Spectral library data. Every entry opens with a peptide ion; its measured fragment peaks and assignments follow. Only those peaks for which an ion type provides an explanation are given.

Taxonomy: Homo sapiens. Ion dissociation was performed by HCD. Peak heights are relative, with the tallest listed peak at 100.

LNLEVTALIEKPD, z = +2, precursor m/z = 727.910
| 200.140 | 3.3 | (a2),
| 211.108 | 11.1 | (b2-NH3),
| 226.155 | 5.5 | (int(KP)),
| 228.135 | 72.0 | (b2),
| 231.098 | 100.0 | (y2),
| 240.134 | 21.0 | (int(EK-H2O)),
| 243.134 | 13.9 | (int(LE)),
| 258.145 | 6.9 | (int(EK)),
| 341.219 | 18.3 | (b3),
| 357.178 | 7.8 | (int(NLE)),
| 359.193 | 38.3 | (y3),
| 371.230 | 5.4 | (int(IEK)),
| 427.254 | 4.9 | (int(ALIE)),
| 453.235 | 10.2 | (b4-NH3),
| 456.247 | 12.8 | (int(NLEV)),
| 484.314 | 3.1 | (int(LIEK)),
| 488.235 | 27.5 | (y4),
| 552.307 | 8.5 | (b5-NH3),
| 569.330 | 9.3 | (b5),
| 601.320 | 38.0 | (y5),
| 714.406 | 24.4 | (y6),
| 723.402 | 2.9 | (b7-H2O),
| 724.394 | 12.0 | (b7-NH3),
| 741.417 | 7.4 | (b7),
| 785.441 | 15.8 | (y7),
| 836.486 | 3.0 | (b8-H2O),
| 837.472 | 11.2 | (b8-NH3),
| 854.499 | 14.3 | (b8),
| 886.488 | 39.7 | (y8),
| 967.577 | 8.7 | (b9),
| 985.555 | 25.7 | (y9),
| 1096.618 | 3.4 | (b10),
| 1114.596 | 17.9 | (y10),
| 1227.684 | 12.7 | (y11)
Chance of being right: 0.99

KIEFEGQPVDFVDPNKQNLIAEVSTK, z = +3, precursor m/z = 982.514
| 120.081 | 18.8 | (Imm-F),
| 129.102 | 100.0 | (y1-H2O),
| 130.086 | 8.9 | (y1-NH3),
| 147.113 | 20.8 | (y1),
| 242.186 | 8.1 | (b2),
| 248.160 | 16.4 | (y2),
| 312.155 | 16.6 | (int(PVD)),
| 335.192 | 36.0 | (y3),
| 340.198 | 8.0 | (int(PNK)),
| 353.219 | 6.4 | (b3-H2O),
| 371.230 | 11.3 | (b3),
| 434.260 | 18.8 | (y4),
| 459.223 | 6.4 | (int(PVDF)),
| 563.303 | 10.4 | (y5),
| 615.852 | 6.2 | (y11 2+),
| 634.341 | 20.5 | (y6),
| 647.339 | 8.6 | (b5),
| 712.893 | 8.8 | (y13-NH3 2+),
| 721.402 | 38.5 | (y13 2+),
| 747.424 | 9.3 | (y7),
| 815.398 | 7.1 | (b7-NH3),
| 832.418 | 30.4 | (b7),
| 860.510 | 6.1 | (y8),
| 974.554 | 11.3 | (y9),
| 1028.536 | 6.8 | (b9),
| 1057.561 | 19.3 | (y19 2+),
| 1102.610 | 11.1 | (y10),
| 1143.566 | 12.7 | (b10),
| 1150.109 | 9.3 | (y21 2+),
| 1389.707 | 6.0 | (b12),
| 1441.802 | 20.4 | (y13),
| 1504.732 | 16.2 | (b13),
| 1556.836 | 7.2 | (y14)
Chance of being right: 0.99